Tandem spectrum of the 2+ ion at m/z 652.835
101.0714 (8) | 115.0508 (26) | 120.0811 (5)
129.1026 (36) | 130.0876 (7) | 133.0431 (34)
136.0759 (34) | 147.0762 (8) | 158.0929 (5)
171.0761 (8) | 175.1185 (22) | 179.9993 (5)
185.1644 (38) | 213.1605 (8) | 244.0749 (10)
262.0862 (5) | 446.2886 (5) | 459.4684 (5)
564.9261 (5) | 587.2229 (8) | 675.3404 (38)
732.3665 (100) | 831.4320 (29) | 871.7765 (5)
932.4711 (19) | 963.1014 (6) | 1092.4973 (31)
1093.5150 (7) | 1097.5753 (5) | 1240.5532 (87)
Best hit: IVC(+57.02)TVGPSTNTR 99%
PTMs: carbamidomethylation on C3; Molecular formula: C53H93N17O19S; Calculated mass: 1303.6554 Da; Share of listed intensity explained: 56%; Neutral mass: 1303.655 Da
Peak annotations:
101.0714 (8) <unknown> | 115.0508 (26) <unknown> | 120.0811 (5) <unknown>
129.1026 (36) <unknown> | 130.0876 (7) <unknown> | 133.0431 (34) <imm. C(cam)>
136.0759 (34) <unknown> | 147.0762 (8) <unknown> | 158.0929 (5) <y1-NH3+>
171.0761 (8) <unknown> | 175.1185 (22) <y1+> | 179.9993 (5) <unknown>
185.1644 (38) <a2+> | 213.1605 (8) <b2+> | 244.0749 (10) <internal-C(+57.02)T-H2O>
262.0862 (5) <internal-C(+57.02)T> | 446.2886 (5) <unknown> | 459.4684 (5) <unknown>
564.9261 (5) <unknown> | 587.2229 (8) <unknown> | 675.3404 (38) <y6+>
732.3665 (100) <y7+> | 831.4320 (29) <y8+> | 871.7765 (5) <unknown>
932.4711 (19) <y9+> | 963.1014 (6) <unknown> | 1092.4973 (31) <y10+>
1093.5150 (7) <unknown> | 1097.5753 (5) <unknown> | 1240.5532 (87) <unknown>

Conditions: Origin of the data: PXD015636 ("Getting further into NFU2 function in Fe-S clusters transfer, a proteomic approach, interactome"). Sample from Arabidopsis thaliana. Recorded for this sample: material: aerial tissues of seedlings; time: 2 weeks old; extract: anti-GFP co-immunoprecipitation after formaldehyde crosslinking. Protease for the digest: trypsin. Instrument used: Q Exactive. Processing: isotope clusters collapsed and converted to charge 1; other peaks left as measured.